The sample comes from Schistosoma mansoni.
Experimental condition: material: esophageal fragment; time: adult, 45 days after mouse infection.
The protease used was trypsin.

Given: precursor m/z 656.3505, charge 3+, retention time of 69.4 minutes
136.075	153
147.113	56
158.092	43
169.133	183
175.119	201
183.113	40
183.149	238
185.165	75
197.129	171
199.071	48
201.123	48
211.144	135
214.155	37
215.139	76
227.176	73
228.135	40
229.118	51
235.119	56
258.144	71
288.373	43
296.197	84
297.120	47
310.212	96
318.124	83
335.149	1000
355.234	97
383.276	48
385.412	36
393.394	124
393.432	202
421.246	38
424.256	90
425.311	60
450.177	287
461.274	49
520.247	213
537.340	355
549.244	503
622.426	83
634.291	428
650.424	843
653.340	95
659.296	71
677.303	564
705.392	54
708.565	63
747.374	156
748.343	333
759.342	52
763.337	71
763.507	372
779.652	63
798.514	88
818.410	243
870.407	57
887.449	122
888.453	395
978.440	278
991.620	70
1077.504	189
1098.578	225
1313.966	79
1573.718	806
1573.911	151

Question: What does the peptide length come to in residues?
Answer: Residue count: 17.

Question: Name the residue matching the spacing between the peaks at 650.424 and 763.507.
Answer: Observed 113.083, residue mass 113.084, matched to leucine or isoleucine (L/I).

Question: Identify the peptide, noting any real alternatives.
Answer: LPVVQLLLDNNAQVDC[Carbamidomethyl]R - 0.99

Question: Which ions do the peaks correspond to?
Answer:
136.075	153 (n/a)
147.113	56 (n/a)
158.092	43 (y1-NH3)
169.133	183 (internal PV-CO)
175.119	201 (y1)
183.113	40 (n/a)
183.149	238 (a2)
185.165	75 (n/a)
197.129	171 (internal PV)
199.071	48 (n/a)
201.123	48 (internal LD-CO)
211.144	135 (b2)
214.155	37 (n/a)
215.139	76 (n/a)
227.176	73 (internal LL)
228.135	40 (internal VQ)
229.118	51 (internal LD)
235.119	56 (n/a)
258.144	71 (n/a)
288.373	43 (n/a)
296.197	84 (internal PVV)
297.120	47 (n/a)
310.212	96 (b3)
318.124	83 (y2-NH3)
335.149	1000 (y2)
355.234	97 (internal QLL)
383.276	48 (n/a)
385.412	36 (n/a)
393.394	124 (n/a)
393.432	202 (n/a)
421.246	38 (n/a)
424.256	90 (internal PVVQ)
425.311	60 (n/a)
450.177	287 (y3)
461.274	49 (n/a)
520.247	213 (n/a)
537.340	355 (b5)
549.244	503 (y4)
622.426	83 (a6)
634.291	428 (n/a)
650.424	843 (b6)
653.340	95 (n/a)
659.296	71 (y5-H2O)
677.303	564 (y5)
705.392	54 (n/a)
708.565	63 (n/a)
747.374	156 (n/a)
748.343	333 (y6)
759.342	52 (n/a)
763.337	71 (n/a)
763.507	372 (b7)
779.652	63 (n/a)
798.514	88 (n/a)
818.410	243 (n/a)
870.407	57 (n/a)
887.449	122 (n/a)
888.453	395 (n/a)
978.440	278 (n/a)
991.620	70 (b9)
1077.504	189 (n/a)
1098.578	225 (n/a)
1313.966	79 (n/a)
1573.718	806 (n/a)
1573.911	151 (n/a)
Looks chimeric with: GSC[Carbamidomethyl]TISGLIVC[Carbamidomethyl]ALNGSSNR, charge 3, m/z 655.99; its peaks: y5 520.247, y6 634.291, y7 747.374, y8 818.410, y9 978.440, y10 1077.504